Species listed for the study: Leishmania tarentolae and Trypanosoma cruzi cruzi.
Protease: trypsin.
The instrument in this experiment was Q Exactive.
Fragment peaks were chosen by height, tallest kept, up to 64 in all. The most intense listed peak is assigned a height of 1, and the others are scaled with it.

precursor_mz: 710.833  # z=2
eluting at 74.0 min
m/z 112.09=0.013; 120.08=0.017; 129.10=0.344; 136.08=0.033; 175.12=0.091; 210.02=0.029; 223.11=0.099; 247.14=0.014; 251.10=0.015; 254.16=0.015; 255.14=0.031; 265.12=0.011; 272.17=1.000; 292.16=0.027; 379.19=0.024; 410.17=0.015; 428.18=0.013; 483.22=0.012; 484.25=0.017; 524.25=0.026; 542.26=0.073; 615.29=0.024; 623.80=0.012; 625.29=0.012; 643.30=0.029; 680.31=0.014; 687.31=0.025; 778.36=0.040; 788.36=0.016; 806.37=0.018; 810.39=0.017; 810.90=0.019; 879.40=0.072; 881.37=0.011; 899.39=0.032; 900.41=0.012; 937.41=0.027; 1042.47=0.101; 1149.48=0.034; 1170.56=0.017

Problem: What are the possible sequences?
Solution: SYKYTYMPDPR (confidence 99%)

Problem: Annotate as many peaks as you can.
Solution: imm(R-NH3) = 112.09, imm(Y) = 136.08, y1 = 175.12, a2 = 223.11, b2 = 251.10, y2-H2O = 254.16, y2-NH3 = 255.14, int. YT = 265.12, y2 = 272.17, int. YK = 292.16, b3 = 379.19, int. YTY-H2O = 410.17, int. YTY = 428.18, y4 = 484.25, b4-H2O = 524.25, b4 = 542.26, y5 = 615.29, b5-H2O = 625.29, b5 = 643.30, y6 = 778.36, b6-H2O = 788.36, b6 = 806.37, y7 = 879.40, b7 = 937.41, y8 = 1042.47, b9 = 1149.48, y9 = 1170.56